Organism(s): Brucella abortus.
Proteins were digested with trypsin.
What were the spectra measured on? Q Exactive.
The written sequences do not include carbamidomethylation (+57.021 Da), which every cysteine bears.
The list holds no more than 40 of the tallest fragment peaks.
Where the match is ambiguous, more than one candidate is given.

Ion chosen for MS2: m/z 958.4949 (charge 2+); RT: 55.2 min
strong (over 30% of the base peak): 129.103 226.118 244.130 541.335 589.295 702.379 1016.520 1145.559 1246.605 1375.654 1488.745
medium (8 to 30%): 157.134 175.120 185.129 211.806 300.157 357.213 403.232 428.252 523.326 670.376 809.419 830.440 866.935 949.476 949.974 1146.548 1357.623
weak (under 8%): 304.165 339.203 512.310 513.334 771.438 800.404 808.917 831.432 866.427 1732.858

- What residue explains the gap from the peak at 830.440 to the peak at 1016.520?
  The gap equals 186.080 and corresponds to tryptophan (W), which has a residue mass of 186.079.

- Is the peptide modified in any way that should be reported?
  None to report.

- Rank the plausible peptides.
  ALDKLETEWQLGEVER, probability 99%

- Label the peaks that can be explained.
  y11 1375.654 | y10 1246.605 | y8 1016.520 | y12 1488.745 | internal-DK 244.130 | b5 541.335 | y9 1145.559 | y5 589.295 | y6 702.379 | b5-H2O 523.326 | prec-NH3++ 949.974 | y7 830.440 | y1 175.120 | b6 670.376 | b3 300.157 | a2 157.134 | b2 185.129 | prec-H2O++ 949.476 | b4 428.252 | y14++ iso1 866.935 | y3 403.232 | internal-LDK 357.213 | y14++ 866.427 | y13++ 808.917 | b7 771.438 | y2 304.165 | y13-NH3++ 800.404

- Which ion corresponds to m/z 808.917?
  Peak at m/z 808.917, assigned y13++: the last 13 residues (KLETEWQLGEVER), charge 2+.

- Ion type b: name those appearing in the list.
  b2, b3, b4, b5, b6 and b7.

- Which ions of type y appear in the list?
  y1, y2, y3, y5, y6, y7, y8, y9, y10, y11, y12, y13 and y14.